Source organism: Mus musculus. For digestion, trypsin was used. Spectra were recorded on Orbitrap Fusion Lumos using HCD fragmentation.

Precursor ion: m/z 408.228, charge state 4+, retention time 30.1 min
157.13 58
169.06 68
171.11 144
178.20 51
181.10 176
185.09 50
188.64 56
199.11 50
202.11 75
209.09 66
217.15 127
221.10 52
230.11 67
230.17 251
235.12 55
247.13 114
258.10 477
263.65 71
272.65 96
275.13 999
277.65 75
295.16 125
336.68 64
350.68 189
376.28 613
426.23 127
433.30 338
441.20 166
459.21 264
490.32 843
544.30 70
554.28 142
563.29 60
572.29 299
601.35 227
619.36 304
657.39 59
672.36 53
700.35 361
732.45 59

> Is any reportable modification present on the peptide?
Yes, the peptide is modified: a TMT 6/10/11-plex tag on K13.

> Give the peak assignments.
[(376.28, "y1 +K(+229.16)"), (188.64, "y1^2"), (433.30, "y2 +G"), (217.15, "y2^2"), (490.32, "y3 +G"), (619.36, "y4 +E"), (732.45, "y5 +L"), (275.13, "b2 +HH"), (459.21, "b4 +PS"), (230.11, "b4^2"), (572.29, "b5 +I"), (700.35, "b6 +Q"), (350.68, "b6^2"), (601.35, "y4-H2O"), (441.20, "b4-H2O"), (221.10, "b4-H2O^2"), (554.28, "b5-H2O"), (277.65, "b5-H2O^2"), (247.13, "a2"), (544.30, "a5"), (672.36, "a6"), (171.11, "int(PT-CO)"), (181.10, "int(PT-H2O)"), (185.09, "int(PS)"), (199.11, "int(PT)"), (235.12, "int(HP)"), (426.23, "int(PSIQ)"), (230.17, "tag ion")]

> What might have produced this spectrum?
1. HHPSIQPTLEGGK(+229.16) - near certain

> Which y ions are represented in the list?
y1, y2, y3, y4 and y5.

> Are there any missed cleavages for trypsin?
The peptide contains none.